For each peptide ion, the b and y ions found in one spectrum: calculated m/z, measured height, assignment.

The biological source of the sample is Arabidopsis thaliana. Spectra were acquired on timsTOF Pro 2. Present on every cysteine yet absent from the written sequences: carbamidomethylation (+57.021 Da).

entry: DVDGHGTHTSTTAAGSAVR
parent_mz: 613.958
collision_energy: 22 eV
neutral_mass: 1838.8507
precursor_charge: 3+
MZ: [489.278, 560.315, 631.352, 640.779, 676.297, 682.279, 732.400, 755.871, 813.385, 819.338, 1021.527]
intensity: [410, 454, 535, 999, 691, 583, 373, 761, 448, 421, 259]
annotation: ["y5", "y6", "y7", "b13++", "b14++", "b7", "y8", "y16++", "y17++", "b8", "y11"]

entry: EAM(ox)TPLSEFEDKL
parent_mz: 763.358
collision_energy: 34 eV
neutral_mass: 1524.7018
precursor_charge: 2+
MZ: [449.170, 651.335, 746.339, 867.409, 980.494, 1077.546, 1178.594]
intensity: [999, 944, 445, 536, 990, 836, 681]
annotation: ["b4", "y5", "b7", "y7", "y8", "y9", "y10"]

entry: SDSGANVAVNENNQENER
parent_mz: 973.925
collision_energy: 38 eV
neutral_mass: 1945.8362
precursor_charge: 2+
MZ: [532.200, 547.247, 631.268, 675.306, 702.305, 789.349, 801.374, 903.391, 1032.434, 1146.477, 1158.502, 1245.545, 1316.583, 1529.694]
intensity: [999, 62, 409, 770, 756, 576, 590, 645, 631, 756, 347, 375, 611, 430]
annotation: ["b6", "y4", "b7", "y5", "b8", "y6", "b9", "y7", "y8", "y9", "b12", "y10", "y11", "y13"]

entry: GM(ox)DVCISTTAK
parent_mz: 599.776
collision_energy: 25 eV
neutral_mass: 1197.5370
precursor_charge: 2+
MZ: [319.198, 320.091, 419.159, 620.361, 779.306, 780.392, 994.487]
intensity: [659, 477, 392, 999, 477, 751, 542]
annotation: ["y3", "b3", "b4", "y6", "b7", "y7", "y9"]

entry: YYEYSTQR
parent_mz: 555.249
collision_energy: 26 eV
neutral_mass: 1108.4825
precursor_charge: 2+
MZ: [327.134, 456.177, 491.257, 654.321, 783.363, 946.427]
intensity: [795, 469, 228, 479, 999, 177]
annotation: ["b2", "b3", "y4", "y5", "y6", "y7"]